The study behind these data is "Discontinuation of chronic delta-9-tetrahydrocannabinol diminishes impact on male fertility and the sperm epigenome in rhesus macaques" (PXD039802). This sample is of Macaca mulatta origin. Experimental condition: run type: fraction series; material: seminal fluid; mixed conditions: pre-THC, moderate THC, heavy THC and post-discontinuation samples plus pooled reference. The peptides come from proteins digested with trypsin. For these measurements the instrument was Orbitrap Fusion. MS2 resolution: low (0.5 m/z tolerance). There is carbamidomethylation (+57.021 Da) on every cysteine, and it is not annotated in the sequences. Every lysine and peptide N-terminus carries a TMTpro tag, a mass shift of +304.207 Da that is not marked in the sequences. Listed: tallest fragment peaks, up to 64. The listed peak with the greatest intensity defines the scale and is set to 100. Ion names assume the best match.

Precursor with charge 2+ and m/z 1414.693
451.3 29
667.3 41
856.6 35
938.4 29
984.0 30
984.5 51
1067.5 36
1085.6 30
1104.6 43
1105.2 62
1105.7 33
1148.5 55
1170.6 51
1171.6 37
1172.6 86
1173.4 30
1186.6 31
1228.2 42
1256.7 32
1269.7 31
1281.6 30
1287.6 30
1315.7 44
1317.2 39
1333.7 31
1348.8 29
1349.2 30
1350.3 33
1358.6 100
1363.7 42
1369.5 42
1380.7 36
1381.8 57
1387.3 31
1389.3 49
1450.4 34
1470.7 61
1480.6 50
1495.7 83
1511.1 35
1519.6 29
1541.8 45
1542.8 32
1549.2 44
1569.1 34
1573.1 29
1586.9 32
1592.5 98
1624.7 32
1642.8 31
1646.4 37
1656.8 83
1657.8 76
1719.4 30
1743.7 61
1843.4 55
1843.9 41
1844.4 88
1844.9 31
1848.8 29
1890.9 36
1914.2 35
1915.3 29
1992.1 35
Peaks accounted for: 451.3 (y1 +K), 667.3 (y3 +SE), 1172.6 (y7), 1287.6 (y8 +D), 1358.6 (y9 +A), 1495.7 (y10 +H), 1642.8 (y11 +F), 1743.7 (y12 +T), 1890.9 (y13 +F), 1992.1 (y14 +T), 938.4 (b6), 1085.6 (b7 +F), 1186.6 (b8 +T), 1333.7 (b9 +F), 1470.7 (b10 +H), 1541.8 (b11 +A), 1656.8 (b12 +D), 1067.5 (b7-H2O), 1315.7 (b9-H2O), 1542.8 (b11 M+1), 1657.8 (b12 M+1)
Likeliest peptide: AFNAETFTFHADMCTLSEK (confidence 99%)
Mods: only the fixed ones | Elemental formula: C113[13C]14H192N26[15N]4O38S2 | Calculated monoisotopic mass: 2827.3806 Da | Explained intensity: 37% | Backbone bonds with an ion: 10 of 18 | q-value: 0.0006 | Measured neutral mass: 2827.371 Da